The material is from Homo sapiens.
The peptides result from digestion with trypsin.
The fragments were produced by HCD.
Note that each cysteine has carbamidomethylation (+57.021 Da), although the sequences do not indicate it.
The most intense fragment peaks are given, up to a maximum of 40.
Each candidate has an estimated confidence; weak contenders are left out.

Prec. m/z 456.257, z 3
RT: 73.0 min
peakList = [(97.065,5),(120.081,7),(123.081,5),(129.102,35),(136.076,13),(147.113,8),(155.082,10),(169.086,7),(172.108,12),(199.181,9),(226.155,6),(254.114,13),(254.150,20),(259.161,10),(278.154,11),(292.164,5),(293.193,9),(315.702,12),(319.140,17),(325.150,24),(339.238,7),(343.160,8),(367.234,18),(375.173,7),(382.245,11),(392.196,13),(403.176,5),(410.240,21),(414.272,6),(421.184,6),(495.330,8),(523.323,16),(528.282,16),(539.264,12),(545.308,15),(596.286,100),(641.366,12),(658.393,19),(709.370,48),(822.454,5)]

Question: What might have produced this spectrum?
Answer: YKPGVLLGFNMK
Confidence: 0.99

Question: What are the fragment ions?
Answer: 147.11: y1 +K, 278.15: y2 +M, 392.20: y3 +N, 539.26: y4 +F, 596.29: y5 +G, 709.37: y6 +L, 822.45: y7 +L, 292.16: b2 +YK, 545.31: b5 +PGV, 658.39: b6 +L, 129.10: y1-H2O, 375.17: y3-NH3, 528.28: b5-NH3, 641.37: b6-NH3, 155.08: int PG, 226.16: int KP, 254.15: int PGV, 319.14: int GFN, 367.23: int PGVL, 382.25: int KPGV, 120.08: Imm-F, 136.08: Imm-Y

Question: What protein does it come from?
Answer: Activity-dependent neuroprotector homeobox protein (ADNP, Q9H2P0), residues 818 to 829.

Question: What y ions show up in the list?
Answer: y1, y2, y3, y4, y5, y6 and y7.

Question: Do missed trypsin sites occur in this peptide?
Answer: No missed cleavages.

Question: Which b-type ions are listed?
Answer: b2, b5 and b6.